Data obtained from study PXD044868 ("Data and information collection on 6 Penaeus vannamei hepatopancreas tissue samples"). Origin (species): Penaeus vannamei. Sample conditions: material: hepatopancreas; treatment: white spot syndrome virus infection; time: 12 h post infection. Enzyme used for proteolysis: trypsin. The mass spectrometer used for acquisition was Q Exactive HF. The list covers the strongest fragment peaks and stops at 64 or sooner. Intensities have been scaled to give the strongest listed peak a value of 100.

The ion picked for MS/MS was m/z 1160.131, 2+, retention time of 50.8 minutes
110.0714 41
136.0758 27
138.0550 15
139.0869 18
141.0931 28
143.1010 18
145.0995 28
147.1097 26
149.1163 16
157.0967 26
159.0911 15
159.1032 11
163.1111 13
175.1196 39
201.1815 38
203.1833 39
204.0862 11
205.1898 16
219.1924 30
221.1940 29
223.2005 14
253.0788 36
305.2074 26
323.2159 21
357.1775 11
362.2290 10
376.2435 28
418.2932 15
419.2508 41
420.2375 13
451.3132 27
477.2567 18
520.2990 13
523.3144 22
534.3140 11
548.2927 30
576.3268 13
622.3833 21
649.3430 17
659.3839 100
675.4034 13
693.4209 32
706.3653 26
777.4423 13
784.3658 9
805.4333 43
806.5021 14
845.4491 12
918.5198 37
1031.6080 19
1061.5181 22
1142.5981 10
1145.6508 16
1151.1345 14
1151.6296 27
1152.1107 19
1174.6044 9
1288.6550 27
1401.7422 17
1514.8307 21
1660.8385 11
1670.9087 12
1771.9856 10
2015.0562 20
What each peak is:
  175.1196 y1
  659.3839 y6
  845.4491 y8
  1061.5181 y10
  1174.6044 y11
  1288.6550 y12
  1401.7422 y13
  1514.8307 y14
  1670.9087 y16
  1771.9856 y17
  419.2508 b1
  548.2927 b2
  649.3430 b3
  706.3653 b4
  805.4333 b5
  918.5198 b6
  1031.6080 b7
  1145.6508 b8
  1660.8385 b13
  2015.0562 b17-NH3
  520.2990 a2
  777.4423 a5
  1151.1345 parent-H2O²⁺
  1151.6296 parent-NH3²⁺
  157.0967 internal-GV
Candidates:
- (+304.21)-NETGVLINISEADGSNLIR [confident]
Molecular formula: C91[13C]7H167N28[15N]O35
Observed mass: 2318.247 Da
Order taken from the database: S10-E11, A12-D13, G14-I18